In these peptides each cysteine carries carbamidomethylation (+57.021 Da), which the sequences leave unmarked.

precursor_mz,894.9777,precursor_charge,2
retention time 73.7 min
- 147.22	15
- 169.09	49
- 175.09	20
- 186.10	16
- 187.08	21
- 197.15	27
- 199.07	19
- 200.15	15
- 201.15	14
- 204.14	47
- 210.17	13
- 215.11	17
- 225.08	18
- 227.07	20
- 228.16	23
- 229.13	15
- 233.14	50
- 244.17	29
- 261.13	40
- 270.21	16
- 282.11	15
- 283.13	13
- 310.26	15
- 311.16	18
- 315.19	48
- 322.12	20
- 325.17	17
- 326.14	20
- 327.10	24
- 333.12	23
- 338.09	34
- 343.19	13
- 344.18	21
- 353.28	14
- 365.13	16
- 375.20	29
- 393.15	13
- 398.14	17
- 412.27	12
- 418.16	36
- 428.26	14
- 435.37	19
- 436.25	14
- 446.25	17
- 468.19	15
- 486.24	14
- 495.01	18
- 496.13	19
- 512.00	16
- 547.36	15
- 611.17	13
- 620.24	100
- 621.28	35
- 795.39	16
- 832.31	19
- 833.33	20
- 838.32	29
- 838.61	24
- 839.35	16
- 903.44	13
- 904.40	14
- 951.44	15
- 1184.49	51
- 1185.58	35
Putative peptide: KVDIGTSHIAGYTLEGK
Estimated confidence: almost certain, 99%
Modified residues: none | Calculated monoisotopic mass: 1787.9418 Da | Mass error: -0.5 ppm | Explained intensity: 25% | Bonds covered: 7 of 16 | From protein: Erythronate-4-phosphate dehydrogenase (pdxB, P05459) | Protein positions: 247-263 | Taxon: Escherichia coli | Stretches of unproven order: K1-V2, I4-Y12
Assigned peaks:
147.22	y1
186.10	y2-18
187.08	y2-17
204.14	y2
210.17	b2-18
228.16	b2
315.19	a3
325.17	b3-18
326.14	b3-17
333.12	y3
343.19	b3
428.26	a4 or y4-18
446.25	y4
496.13	b5-17
547.36	y5
838.32	y8 or b8
951.44	y9 or b9

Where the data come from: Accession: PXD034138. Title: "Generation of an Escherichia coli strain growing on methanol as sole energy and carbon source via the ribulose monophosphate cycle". The sample is from Escherichia coli. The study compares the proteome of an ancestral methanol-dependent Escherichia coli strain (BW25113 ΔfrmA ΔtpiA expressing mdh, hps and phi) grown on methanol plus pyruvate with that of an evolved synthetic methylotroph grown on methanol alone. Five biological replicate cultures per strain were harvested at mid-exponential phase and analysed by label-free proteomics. Proteolytic enzyme: trypsin. Mass spectrometer used: Orbitrap Fusion Lumos. Low-resolution MS/MS; allow 0.5 m/z on fragment masses.